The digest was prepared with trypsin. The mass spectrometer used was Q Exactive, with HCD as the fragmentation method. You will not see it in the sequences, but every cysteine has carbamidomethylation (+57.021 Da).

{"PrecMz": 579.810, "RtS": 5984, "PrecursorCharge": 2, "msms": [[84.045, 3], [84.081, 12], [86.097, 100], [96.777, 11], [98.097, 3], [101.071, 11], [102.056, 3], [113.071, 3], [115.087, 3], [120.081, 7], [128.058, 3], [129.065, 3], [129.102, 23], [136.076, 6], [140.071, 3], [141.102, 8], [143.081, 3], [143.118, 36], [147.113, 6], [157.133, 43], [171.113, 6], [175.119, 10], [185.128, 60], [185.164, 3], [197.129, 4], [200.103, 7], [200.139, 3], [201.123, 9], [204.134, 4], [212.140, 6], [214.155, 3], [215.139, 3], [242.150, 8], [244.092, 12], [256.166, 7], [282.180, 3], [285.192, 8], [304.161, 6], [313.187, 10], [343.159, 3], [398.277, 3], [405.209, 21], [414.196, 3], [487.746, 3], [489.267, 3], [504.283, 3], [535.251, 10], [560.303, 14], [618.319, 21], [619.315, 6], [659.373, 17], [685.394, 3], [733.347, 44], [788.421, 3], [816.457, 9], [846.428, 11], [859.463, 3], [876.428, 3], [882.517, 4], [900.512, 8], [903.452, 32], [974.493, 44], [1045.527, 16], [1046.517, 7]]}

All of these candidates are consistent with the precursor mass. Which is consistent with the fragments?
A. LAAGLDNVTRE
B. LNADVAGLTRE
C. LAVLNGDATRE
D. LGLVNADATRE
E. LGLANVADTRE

A fits best. The matched b and y ions number 12 for A, 4 for B, 6 for C, 4 for D and 4 for E.

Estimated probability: 99%
Ion assignments: 304.161: y2; 405.209: y3; 618.319: y5; 733.347: y6; 846.428: y7; 903.452: y8; 974.493: y9; 487.746: y9 2+; 1045.527: y10; 185.128: b2; 256.166: b3; 313.187: b4; 157.133: a2; 285.192: a4; 101.071: internal AG-CO; 115.087: internal AA-CO; 129.065: internal AG; 143.081: internal AA; 143.118: internal GL-CO; 171.113: internal GL; 200.103: internal AAG; 201.123: internal VT; 242.150: internal AGL; 343.159: internal LDN; 84.045: imm. E-H2O; 86.097: imm. L/I; 102.056: imm. E